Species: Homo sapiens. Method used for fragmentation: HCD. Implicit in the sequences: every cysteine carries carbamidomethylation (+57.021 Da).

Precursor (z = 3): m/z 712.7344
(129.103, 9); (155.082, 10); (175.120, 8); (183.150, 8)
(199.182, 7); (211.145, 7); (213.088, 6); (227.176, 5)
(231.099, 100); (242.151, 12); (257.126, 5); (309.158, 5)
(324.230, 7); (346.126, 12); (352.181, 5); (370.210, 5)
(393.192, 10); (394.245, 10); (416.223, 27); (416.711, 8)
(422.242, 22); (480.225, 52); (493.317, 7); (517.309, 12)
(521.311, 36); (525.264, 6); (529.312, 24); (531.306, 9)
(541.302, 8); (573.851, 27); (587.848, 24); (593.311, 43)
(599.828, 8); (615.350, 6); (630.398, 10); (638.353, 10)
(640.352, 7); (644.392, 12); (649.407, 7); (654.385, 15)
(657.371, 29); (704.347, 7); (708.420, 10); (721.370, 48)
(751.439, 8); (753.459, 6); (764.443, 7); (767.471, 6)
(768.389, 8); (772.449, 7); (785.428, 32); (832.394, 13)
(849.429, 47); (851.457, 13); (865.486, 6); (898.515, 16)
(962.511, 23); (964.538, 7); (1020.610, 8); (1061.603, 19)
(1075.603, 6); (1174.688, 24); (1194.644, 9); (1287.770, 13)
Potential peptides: {"PGPGLVKDSPLLLQQISAM(ox)R": 0.99}
Formula: C94H162N26O28S
Mass error: +1.9 ppm
Source protein: Dynactin subunit 1 (DCTN1, Q14203)
Protein positions: 1082-1101
Taxon: Homo sapiens
Precursor neutral mass: 2135.181 Da
Residues the ladder does not order: P1-G2, P3-G4, D8-L11, A18-M19
Peak annotations:
| m/z | ion |
|---|---|
| 175.120 | y1 |
| 393.192 | y3 |
| 480.225 | y4 |
| 593.311 | y5 |
| 721.370 | y6 |
| 849.429 | y7 |
| 962.511 | y8 |
| 1075.603 | y9 |
| 155.082 | b2 |
| 309.158 | b4 |
| 422.242 | b5 |
| 521.311 | b6 |
| 649.407 | b7 |
| 1061.603 | b11 |
| 531.306 | b11(2+) |
| 1174.688 | b12 |
| 587.848 | b12(2+) |
| 1287.770 | b13 |
| 644.392 | b13(2+) |
| 708.420 | b14(2+) |
| 772.449 | b15(2+) |
| 529.312 | y5-CH4SO |
| 657.371 | y6-CH4SO |
| 704.347 | y6-NH3 |
| 352.181 | y6-H2O(2+) |
| 785.428 | y7-CH4SO |
| 832.394 | y7-NH3 |
| 898.515 | y8-CH4SO |
| 394.245 | a5 |
| 493.317 | a6 |
| 183.150 | int. PL-CO |
| 199.182 | int. LL-CO |
| 211.145 | int. PL |
| 227.176 | int. LL |
| 242.151 | int. LQ |
| 257.126 | int. QQ |
| 324.230 | int. PLL |
| 370.210 | int. LQQ |